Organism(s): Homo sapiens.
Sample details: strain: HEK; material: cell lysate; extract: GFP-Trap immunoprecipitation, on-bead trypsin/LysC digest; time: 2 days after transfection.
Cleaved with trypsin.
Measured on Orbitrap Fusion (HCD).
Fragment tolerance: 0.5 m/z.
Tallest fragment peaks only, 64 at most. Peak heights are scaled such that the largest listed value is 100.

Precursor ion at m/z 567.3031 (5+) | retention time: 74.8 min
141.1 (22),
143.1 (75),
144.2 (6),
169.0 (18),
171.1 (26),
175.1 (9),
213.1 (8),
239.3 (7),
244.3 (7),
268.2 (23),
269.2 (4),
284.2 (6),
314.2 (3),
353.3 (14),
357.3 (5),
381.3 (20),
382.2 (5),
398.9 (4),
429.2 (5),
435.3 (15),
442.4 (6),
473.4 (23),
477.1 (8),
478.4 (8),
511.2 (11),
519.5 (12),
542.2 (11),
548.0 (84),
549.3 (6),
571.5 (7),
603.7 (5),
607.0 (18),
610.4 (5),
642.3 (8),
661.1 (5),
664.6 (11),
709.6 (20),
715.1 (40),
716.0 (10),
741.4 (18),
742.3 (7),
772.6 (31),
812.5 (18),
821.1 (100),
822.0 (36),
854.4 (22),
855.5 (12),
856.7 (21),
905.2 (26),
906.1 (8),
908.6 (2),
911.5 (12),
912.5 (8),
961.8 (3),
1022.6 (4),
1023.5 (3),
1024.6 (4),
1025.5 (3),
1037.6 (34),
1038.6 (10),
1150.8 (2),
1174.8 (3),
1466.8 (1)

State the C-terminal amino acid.
Arginine [R].

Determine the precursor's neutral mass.
Neutral mass = 5 × (m/z − 1.00728) = 2831.479 Da.

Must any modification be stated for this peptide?
No, there is none to report.

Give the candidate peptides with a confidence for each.
GLMELHMVLPAPDTDEKNGLNLLRR
ID confidence: 99%

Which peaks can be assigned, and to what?
143.1: a2
171.1: b2
175.1: y1
284.2: b3-H2O
314.2: y2-NH3
477.1: y12^3
478.4: y8^2
548.0: y14^3
571.5: y15^3
607.0: y10^2
664.6: y11^2
715.1: y12^2
772.6: y13^2
812.5: b7
821.1: y14^2
856.7: y15^2
905.2: y16^2
911.5: b8
912.5: b8 M+1
961.8: y17^2
1024.6: b9
1025.5: b9 M+1

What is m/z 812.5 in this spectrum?
mz=812.5; ion=b7; description=the first 7 residues (GLMELHM), charge 1+

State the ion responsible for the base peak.
m/z: 821.1 | Ion: y14^2 | Description: the last 14 residues (PDTDEKNGLNLLRR), charge 2+

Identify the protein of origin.
Stalled ribosome sensor GCN1 (GCN1, Q92616), residues 1105 to 1129.